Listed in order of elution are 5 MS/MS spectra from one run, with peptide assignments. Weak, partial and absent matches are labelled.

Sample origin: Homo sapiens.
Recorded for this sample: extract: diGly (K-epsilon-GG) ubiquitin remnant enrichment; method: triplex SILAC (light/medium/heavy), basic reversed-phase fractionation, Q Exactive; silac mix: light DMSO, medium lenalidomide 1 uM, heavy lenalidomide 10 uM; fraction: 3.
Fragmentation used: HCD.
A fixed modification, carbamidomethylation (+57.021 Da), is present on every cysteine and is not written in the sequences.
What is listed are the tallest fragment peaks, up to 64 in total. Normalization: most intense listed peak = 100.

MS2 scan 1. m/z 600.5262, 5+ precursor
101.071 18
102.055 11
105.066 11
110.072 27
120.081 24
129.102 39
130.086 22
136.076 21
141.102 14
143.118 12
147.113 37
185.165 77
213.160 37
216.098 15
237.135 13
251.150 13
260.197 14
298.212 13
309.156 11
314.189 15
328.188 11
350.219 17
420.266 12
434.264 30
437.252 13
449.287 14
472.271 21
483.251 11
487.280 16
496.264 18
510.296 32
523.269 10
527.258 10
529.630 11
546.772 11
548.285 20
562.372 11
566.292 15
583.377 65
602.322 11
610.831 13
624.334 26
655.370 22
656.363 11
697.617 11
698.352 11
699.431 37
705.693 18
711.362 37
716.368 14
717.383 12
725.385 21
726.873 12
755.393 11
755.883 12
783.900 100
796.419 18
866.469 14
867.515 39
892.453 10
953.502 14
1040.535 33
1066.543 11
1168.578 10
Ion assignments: [(101.071, "imm Q"), (102.055, "imm E"), (110.072, "imm H"), (120.081, "imm F"), (136.076, "imm Y"), (185.165, "a2"), (213.160, "b2"), (216.098, "QS internal"), (237.135, "VH internal"), (251.150, "HL internal"), (260.197, "y2"), (309.156, "PPN internal"), (350.219, "b6++"), (434.264, "b8++"), (437.252, "PPNK internal"), (449.287, "b4"), (487.280, "VHLH internal"), (527.258, "PGPFQ internal"), (529.630, "b15+++"), (562.372, "b5"), (566.292, "PPNKE internal"), (699.431, "b6"), (726.873, "y13-NH3++"), (867.515, "b8")]
Proposed peptide: IVVHLHPAPPNKEPGPFQSSKN(+0.98)SYIKL, probability 50% or IVVHLHPAPPNKEPGPFQ(+0.98)SSKNSYIKL, probability 35% or anything else, probability 15%
Source protein: Vacuolar protein-sorting-associated protein 36 (VPS36, Q86VN1); Protein's organism: Homo sapiens

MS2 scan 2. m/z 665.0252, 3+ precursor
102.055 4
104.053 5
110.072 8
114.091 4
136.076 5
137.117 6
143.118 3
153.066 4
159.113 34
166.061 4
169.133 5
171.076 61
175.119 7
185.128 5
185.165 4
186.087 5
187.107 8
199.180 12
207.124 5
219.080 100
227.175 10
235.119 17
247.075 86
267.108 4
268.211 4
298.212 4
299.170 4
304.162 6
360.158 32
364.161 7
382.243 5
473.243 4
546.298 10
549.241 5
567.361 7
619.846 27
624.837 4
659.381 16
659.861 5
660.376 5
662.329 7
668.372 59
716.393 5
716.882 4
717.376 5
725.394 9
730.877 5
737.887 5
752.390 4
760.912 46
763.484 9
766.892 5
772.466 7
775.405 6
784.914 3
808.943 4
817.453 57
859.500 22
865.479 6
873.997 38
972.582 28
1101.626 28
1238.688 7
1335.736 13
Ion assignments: [(102.055, "imm E"), (104.053, "imm M"), (110.072, "imm H"), (185.128, "LA internal"), (186.087, "AN internal"), (199.180, "LL-CO internal"), (207.124, "PH-CO internal"), (219.080, "a2"), (227.175, "LL internal"), (235.119, "PH internal"), (247.075, "b2"), (267.108, "HE internal"), (298.212, "LLA internal"), (299.170, "LAN internal"), (360.158, "b3"), (364.161, "PHE internal"), (473.243, "b4"), (546.298, "y4"), (619.846, "y10++"), (659.381, "y5"), (659.861, "y11-NH3++"), (668.372, "y11++"), (716.393, "y12-H2O++"), (716.882, "y12-NH3++"), (725.394, "y12++"), (760.912, "y13++"), (772.466, "y6"), (808.943, "y14-NH3++"), (817.453, "y14++"), (859.500, "y7"), (865.479, "y15-NH3++"), (873.997, "y15++"), (972.582, "y8"), (1101.626, "y9"), (1238.688, "y10"), (1335.736, "y11")]
Proposed peptide: DMLLANPHELSLLKERN, probability 99%
Precursor mass error: +3.8 ppm; Source protein: Protein DDI1 homolog 2 (DDI2, Q5TDH0); Protein's organism: Homo sapiens; Order not fixed by the main ion series: D1-M2, K14-N17

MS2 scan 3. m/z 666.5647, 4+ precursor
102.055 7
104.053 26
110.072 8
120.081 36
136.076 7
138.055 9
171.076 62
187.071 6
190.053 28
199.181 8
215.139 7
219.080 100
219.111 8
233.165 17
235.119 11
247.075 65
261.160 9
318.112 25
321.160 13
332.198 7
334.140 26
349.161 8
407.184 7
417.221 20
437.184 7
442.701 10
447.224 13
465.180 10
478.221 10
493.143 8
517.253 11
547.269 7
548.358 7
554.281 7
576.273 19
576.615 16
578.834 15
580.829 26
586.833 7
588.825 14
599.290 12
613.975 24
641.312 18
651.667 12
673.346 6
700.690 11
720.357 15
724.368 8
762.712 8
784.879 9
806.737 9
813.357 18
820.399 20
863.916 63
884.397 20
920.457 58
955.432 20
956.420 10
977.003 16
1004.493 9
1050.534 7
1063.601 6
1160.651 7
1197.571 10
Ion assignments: [(104.053, "imm M"), (110.072, "imm H"), (120.081, "imm F"), (219.080, "a2"), (219.111, "AF internal"), (247.075, "b2"), (547.269, "y17+++"), (576.273, "y18+++"), (613.975, "y19+++"), (651.667, "y20+++"), (700.690, "y21+++"), (720.357, "y15++"), (724.368, "y22+++"), (762.712, "y23+++"), (784.879, "y16++"), (820.399, "y17++"), (863.916, "y18++"), (920.457, "y19++"), (977.003, "y20++"), (1050.534, "y21++")]
Proposed peptide: DMMDAFILSAEKKAAGDSHGGGARLD, probability 90%
Precursor mass error: -6.8 ppm; Source protein: Cytochrome P450 1B1 (CYP1B1, Q16678); Protein's organism: Homo sapiens; Order not fixed by the main ion series: D1-M2, K12-D26

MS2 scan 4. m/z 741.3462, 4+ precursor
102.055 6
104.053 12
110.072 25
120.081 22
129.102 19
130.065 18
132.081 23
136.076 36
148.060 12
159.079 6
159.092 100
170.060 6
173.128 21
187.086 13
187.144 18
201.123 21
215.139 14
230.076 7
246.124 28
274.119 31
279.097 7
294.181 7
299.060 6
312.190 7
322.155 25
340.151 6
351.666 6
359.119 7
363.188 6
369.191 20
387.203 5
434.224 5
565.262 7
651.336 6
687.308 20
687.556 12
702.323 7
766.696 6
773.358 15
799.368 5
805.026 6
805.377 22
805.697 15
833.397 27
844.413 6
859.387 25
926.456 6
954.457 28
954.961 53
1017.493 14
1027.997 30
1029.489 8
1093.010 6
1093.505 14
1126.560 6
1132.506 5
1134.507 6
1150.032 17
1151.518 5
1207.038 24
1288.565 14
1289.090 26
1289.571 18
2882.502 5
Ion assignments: [(102.055, "imm E"), (104.053, "imm M"), (110.072, "imm H"), (120.081, "imm F"), (136.076, "imm Y"), (148.060, "y1"), (159.092, "imm W"), (173.128, "a2"), (201.123, "b2"), (230.076, "DN internal"), (246.124, "SW-CO internal"), (274.119, "SW internal"), (279.097, "YD internal"), (351.666, "y6++"), (359.119, "DNE internal"), (363.188, "y3"), (369.191, "b3-H2O"), (387.203, "b3"), (434.224, "y4"), (565.262, "y5"), (702.323, "y6"), (766.696, "y20+++"), (773.358, "y7"), (805.026, "y21+++"), (844.413, "y15++"), (859.387, "y22+++"), (954.457, "y17++"), (954.961, "y17++ M+1"), (1017.493, "y9"), (1027.997, "y18++"), (1132.506, "y10"), (1207.038, "y21++"), (1288.565, "y22++")]
Proposed peptide: ISWYDNEFGYSNRVVDLMAHMASKE, probability 99%
Precursor mass error: +4.4 ppm; Source protein: Glyceraldehyde-3-phosphate dehydrogenase (GAPDH, P04406); Protein's organism: Homo sapiens; Order not fixed by the main ion series: I1-S2, N6-E7, G9-Y10, S11-V15, L17-M18, S23-K24

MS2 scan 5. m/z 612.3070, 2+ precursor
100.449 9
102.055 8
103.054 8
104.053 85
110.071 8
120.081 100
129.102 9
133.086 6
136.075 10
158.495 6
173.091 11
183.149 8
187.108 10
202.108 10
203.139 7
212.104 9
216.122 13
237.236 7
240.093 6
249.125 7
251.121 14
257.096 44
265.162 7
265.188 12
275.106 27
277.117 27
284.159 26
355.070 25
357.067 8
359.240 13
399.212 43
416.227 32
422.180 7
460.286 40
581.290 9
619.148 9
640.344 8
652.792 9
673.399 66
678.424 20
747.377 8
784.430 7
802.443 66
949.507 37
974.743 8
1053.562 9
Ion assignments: [(102.055, "imm E"), (104.053, "imm M"), (120.081, "imm F"), (203.139, "y2"), (249.125, "FE-CO internal"), (257.096, "b2-H2O"), (275.106, "b2"), (277.117, "FE internal"), (359.240, "y3"), (460.286, "y4"), (673.399, "y6"), (784.430, "y7-H2O"), (802.443, "y7"), (949.507, "y8")]
Proposed peptide: (+42.01)-TMFENVTRAL, probability 99%
Precursor mass error: -1.8 ppm; Source protein: Gasdermin-A (GSDMA, Q96QA5); Protein's organism: Homo sapiens; Order not fixed by the main ion series: T1-M2, N5-V6, A9-L10